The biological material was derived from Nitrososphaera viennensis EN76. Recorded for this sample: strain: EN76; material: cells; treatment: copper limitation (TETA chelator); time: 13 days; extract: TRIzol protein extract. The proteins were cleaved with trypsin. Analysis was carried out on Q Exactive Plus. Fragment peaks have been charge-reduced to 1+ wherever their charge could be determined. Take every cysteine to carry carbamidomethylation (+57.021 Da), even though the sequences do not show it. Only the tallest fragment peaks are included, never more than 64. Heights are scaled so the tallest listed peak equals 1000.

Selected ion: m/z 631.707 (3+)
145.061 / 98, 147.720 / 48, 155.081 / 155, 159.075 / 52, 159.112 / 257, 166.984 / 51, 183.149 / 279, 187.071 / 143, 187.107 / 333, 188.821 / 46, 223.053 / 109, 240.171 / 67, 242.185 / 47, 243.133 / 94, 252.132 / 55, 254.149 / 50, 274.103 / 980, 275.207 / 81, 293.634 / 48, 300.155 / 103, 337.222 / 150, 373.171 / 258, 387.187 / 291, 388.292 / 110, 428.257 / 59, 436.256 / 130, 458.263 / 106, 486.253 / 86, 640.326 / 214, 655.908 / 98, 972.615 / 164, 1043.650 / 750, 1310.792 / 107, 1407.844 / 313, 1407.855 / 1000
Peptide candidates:
  VSGELPGPIASDVIAVLKK - 99%
Modified residues: none
Monoisotopic mass: 1892.0983 Da
Share of listed intensity explained: 82%
Bonds covered: 9 of 18
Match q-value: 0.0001
Protein match: Acetylornithine aminotransferase (argD2, A0A060HFM6)
Protein positions: 6-24
Taxon: Nitrososphaera viennensis
Labelled peaks: 145.06 -> int. SG, 155.08 -> int. PG, 159.08 -> int. AS, 159.11 -> a2, 187.07 -> int. GE, 187.11 -> b2, 242.19 -> int. LK, 243.13 -> int. EL, 252.13 -> int. PGP, 274.10 -> int. SGE, 275.21 -> y2, 300.16 -> int. GEL, 373.17 -> b4, 387.19 -> int. SGEL, 388.29 -> y3, 436.26 -> int. PGPIA, 458.26 -> a5, 486.25 -> b5, 640.33 -> b7, 655.91 -> y13(2+), 972.62 -> y9, 1043.65 -> y10, 1310.79 -> y13, 1407.86 -> y14